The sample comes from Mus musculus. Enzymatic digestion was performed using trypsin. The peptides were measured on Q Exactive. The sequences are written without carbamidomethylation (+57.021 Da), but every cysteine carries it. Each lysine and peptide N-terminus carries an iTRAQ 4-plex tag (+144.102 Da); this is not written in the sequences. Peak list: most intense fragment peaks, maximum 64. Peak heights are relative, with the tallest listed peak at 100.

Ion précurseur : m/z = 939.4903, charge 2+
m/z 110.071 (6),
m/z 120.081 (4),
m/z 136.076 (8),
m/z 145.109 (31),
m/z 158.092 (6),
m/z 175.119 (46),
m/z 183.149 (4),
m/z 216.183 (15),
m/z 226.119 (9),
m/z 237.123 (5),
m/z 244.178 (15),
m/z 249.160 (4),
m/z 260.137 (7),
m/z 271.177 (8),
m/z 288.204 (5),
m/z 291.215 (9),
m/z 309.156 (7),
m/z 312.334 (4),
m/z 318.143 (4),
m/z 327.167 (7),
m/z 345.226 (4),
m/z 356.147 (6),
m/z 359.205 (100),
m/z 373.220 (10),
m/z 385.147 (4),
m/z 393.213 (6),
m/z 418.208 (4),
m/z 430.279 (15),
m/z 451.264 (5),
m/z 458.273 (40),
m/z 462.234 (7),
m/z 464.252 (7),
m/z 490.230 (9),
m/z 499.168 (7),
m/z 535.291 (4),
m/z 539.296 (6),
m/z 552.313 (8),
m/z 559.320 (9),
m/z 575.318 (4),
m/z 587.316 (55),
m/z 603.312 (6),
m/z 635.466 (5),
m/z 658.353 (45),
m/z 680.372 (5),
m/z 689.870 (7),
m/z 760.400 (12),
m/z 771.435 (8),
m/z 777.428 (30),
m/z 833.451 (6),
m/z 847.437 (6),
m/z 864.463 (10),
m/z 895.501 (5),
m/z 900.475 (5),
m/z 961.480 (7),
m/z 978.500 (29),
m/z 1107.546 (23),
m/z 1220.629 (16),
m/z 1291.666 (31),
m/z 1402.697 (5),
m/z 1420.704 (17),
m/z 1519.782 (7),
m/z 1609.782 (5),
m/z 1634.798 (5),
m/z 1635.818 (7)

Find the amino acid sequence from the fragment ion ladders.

The neutral mass calculated from the precursor m/z 939.4903 and charge 2+ is 1876.966 Da.

In the y series, reading runs from the C-terminus and begins at water plus a proton (19.018):
y1 175.119: +156.101 = R
y2 288.204: +113.085 = L/I
y3 451.264: +163.060 = Y
y4 552.313: +101.049 = T
y 680.372: +128.059 = maybe Q, or A + G; order not shown
y 777.428: +97.056 = P
y 864.463: +87.035 = S
y 978.500: +114.037 = N
y 1107.546: +129.046 = E
y 1220.629: +113.083 = L/I
y 1291.666: +71.037 = A
y 1420.704: +129.038 = E
y 1519.782: +99.078 = V
y 1634.798: +115.016 = D
Remaining mass between the last y ion and MH+: 243.18 = V with the terminal +144.10

b ions in order from the N-terminus, measured from a proton (1.007):
b1 244.178: +243.171 = V with the terminal +144.10
b2 359.205: +115.027 = D
b3 458.273: +99.068 = V
b4 587.316: +129.043 = E
b5 658.353: +71.037 = A
b6 771.435: +113.082 = L/I
b7 900.475: +129.040 = E

From these steps alone: VDVEALENSP(128.059 Da)TYLR. Each L may be isoleucine.

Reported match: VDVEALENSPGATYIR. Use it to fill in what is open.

128.059 Da is GA, whose residues add up to 128.059.
Total: 1876.965 Da calculated, 1876.966 Da from the precursor.

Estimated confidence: 99%
Peak assignments: y1 = 175.119; y2 = 288.204; y3 = 451.264; y4 = 552.313; y6 = 680.372; y7 = 777.428; y8 = 864.463; y9 = 978.500; y10 = 1107.546; y11 = 1220.629; y12 = 1291.666; y13 = 1420.704; y14 = 1519.782; y14^2 = 760.400; y15 = 1634.798; b1 = 244.178; b2 = 359.205; b3 = 458.273; b4 = 587.316; b5 = 658.353; b6 = 771.435; b7 = 900.475; y1-NH3 = 158.092; y2-NH3 = 271.177; y4-NH3 = 535.291; y8-NH3 = 847.437; y9-NH3 = 961.480; y13-H2O = 1402.697; a1 = 216.183; a3 = 430.279; a4 = 559.320; internal PGA = 226.119; internal PGAT = 327.167; internal PGATY = 490.230; internal PGATYI = 603.312; immonium Y = 136.076; tag ion = 145.109